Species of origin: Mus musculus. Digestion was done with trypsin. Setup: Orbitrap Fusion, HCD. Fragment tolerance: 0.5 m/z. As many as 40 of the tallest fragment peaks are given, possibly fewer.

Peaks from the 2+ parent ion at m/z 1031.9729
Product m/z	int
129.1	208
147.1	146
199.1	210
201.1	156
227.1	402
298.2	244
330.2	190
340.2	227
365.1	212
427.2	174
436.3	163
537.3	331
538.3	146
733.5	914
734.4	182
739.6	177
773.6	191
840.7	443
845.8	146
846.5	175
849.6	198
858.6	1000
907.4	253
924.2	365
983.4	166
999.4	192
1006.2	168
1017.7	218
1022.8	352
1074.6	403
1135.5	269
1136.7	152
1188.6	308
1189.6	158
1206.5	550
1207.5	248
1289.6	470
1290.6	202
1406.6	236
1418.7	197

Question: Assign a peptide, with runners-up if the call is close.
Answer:
1. MSEPEAETNGGNLPVTASMK - firm

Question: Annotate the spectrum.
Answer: y17 2+ at 858.6; y7 at 733.5; y13 at 1289.6; y11 at 1074.6; p-H2O 2+ at 1022.8; y5 at 537.3; y12 at 1188.6; y10 at 1017.7; y3 at 365.1; y1-H2O at 129.1; y13 isotope at 1290.6; y17-H2O 2+ at 849.6; y14 at 1418.7; y10-H2O at 999.4; b3-H2O at 330.2; y7 isotope at 734.4; y8 at 846.5; b4-H2O at 427.2; y4 at 436.3; y12 isotope at 1189.6; b2-H2O at 201.1; y1 at 147.1; y5 isotope at 538.3

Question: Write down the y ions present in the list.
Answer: y1, y3, y4, y5, y7, y8, y10, y11, y12, y13, y14 and y17.